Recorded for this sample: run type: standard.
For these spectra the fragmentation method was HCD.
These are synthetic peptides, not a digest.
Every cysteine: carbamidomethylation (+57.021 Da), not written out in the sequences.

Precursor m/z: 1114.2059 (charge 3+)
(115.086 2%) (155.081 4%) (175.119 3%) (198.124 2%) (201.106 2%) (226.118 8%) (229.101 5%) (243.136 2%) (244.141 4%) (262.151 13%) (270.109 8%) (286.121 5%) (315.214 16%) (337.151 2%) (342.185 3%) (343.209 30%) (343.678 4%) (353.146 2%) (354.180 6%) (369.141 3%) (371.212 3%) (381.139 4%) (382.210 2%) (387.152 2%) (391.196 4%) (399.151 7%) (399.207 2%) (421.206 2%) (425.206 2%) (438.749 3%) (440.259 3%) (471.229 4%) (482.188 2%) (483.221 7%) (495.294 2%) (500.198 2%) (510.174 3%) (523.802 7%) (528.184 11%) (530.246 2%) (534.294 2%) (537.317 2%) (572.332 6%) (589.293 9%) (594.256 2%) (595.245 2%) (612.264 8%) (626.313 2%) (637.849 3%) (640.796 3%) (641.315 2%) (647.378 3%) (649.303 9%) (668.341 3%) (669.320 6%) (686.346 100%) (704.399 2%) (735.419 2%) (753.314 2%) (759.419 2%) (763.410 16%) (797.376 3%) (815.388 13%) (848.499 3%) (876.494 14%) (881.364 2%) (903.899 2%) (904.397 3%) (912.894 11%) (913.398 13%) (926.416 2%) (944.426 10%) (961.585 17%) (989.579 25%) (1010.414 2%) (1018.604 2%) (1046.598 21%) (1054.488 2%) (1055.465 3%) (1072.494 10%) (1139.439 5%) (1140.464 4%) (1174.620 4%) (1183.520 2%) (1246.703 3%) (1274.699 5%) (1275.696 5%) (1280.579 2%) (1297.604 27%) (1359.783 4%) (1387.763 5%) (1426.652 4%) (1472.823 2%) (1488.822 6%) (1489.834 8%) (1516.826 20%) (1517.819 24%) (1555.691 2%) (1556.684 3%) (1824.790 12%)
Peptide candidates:
#1 RSVPPPELIGPMLEPGDEEPQQEEPPTESR (0.99)
Modifications: none | Mass error: +0.9 ppm | Intensity explained: 90% | Bonds covered: 23 of 29 | Measured neutral mass: 3339.596 Da | Residues whose order the peaks leave open: R1-S2, P6-E7, P15-D17, P20-Q21, P26-T27
Peak labels: 175.119 -> y1+ +R, 262.151 -> y2+ +S, 391.196 -> y3+ +E, 589.293 -> y5+ +PT, 686.346 -> y6+ +P, 343.678 -> y6++, 815.388 -> y7+ +E, 944.426 -> y8+ +E, 1072.494 -> y9+ +Q, 1297.604 -> y11+ +PQ, 649.303 -> y11++, 1426.652 -> y12+ +E, 1555.691 -> y13+ +E, 1824.790 -> y16+ +PGD, 912.894 -> y16++, 244.141 -> b2+ +RS, 343.209 -> b3+ +V, 440.259 -> b4+ +P, 537.317 -> b5+ +P, 763.410 -> b7+ +PE, 382.210 -> b7++, 876.494 -> b8+ +L, 438.749 -> b8++, 989.579 -> b9+ +I, 495.294 -> b9++, 1046.598 -> b10+ +G, 523.802 -> b10++, 572.332 -> b11++ +P, 1274.699 -> b12+ +M, 637.849 -> b12++, 1387.763 -> b13+ +L, 1516.826 -> b14+ +E, 668.341 -> y6-H2O+, 669.320 -> y6-NH3+, 797.376 -> y7-H2O+, 926.416 -> y8-H2O+, 1054.488 -> y9-H2O+, 1055.465 -> y9-NH3+, 1183.520 -> y10-NH3+, 1280.579 -> y11-NH3+, 640.796 -> y11-NH3++, 903.899 -> y16-H2O++, 904.397 -> y16-NH3++, 315.214 -> a3+, 735.419 -> a7+, 848.499 -> a8+, 961.585 -> a9+, 1018.604 -> a10+, 1246.703 -> a12+, 1359.783 -> a13+, 1488.822 -> a14+, 155.081 -> GP internal, 198.124 -> PQ-CO internal, 201.106 -> PM-CO internal, 226.118 -> PQ internal, 229.101 -> PM internal, 243.136 -> EL internal, 270.109 -> PGD internal, 286.121 -> GPM internal, 342.185 -> PML internal, 354.180 -> PQQ internal, 369.141 -> QEE-H2O internal, 387.152 -> QEE internal, 399.151 -> EPGD internal, 399.207 -> IGPM internal, 421.206 -> PPPE internal, 425.206 -> EPPT internal, 471.229 -> PMLE internal, 483.221 -> EPQQ internal, 534.294 -> PPPEL internal, 612.264 -> PQQEE internal, 647.378 -> PPPELI internal, 913.398 -> y16++ M+1, 1275.696 -> b12+ M+1, 1489.834 -> a14+ M+1, 1517.819 -> b14+ M+1, 1556.684 -> y13+ M+1